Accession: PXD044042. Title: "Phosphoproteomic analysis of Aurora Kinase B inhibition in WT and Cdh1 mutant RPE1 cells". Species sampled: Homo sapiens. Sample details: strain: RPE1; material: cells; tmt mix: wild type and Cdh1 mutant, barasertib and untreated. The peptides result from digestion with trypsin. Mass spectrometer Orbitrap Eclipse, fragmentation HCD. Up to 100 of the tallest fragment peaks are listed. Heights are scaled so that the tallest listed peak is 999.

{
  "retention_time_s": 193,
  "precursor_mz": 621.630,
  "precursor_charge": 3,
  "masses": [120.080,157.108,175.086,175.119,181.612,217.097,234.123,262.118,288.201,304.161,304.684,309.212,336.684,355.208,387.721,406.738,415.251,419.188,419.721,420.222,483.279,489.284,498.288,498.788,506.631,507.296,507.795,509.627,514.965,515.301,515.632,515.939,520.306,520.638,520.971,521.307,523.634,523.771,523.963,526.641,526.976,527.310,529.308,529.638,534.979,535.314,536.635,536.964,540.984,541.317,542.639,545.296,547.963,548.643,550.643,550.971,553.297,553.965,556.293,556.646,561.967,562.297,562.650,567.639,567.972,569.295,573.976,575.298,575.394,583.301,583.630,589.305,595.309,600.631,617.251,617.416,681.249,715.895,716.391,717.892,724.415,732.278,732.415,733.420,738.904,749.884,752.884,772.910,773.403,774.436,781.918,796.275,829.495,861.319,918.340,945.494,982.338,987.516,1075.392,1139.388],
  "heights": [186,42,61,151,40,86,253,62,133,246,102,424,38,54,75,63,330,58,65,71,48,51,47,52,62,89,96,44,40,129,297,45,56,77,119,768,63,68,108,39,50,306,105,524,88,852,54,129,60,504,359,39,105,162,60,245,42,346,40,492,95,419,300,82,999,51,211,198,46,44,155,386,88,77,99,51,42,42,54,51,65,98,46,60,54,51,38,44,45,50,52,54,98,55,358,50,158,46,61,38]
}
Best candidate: [TMTpro]-RRET[Phospho]PS[Phospho]PRPM[Oxidation]R (good)
Organism: Homo sapiens
Measured neutral mass: 1861.868 Da
Order not shown by the fragments: R1-R2, E3-S6, P7-M10
Peak labels:
y1-H2O 157.108
y1 175.119
y5-CH4SO 2+ 304.684
b2 2+ 309.212
y5 2+ 336.684
y3-CH4SO 355.208
b4-H3PO4 2+ 415.251
y7-H3PO4 2+ 419.721
b2 617.416
b4-H3PO4 829.495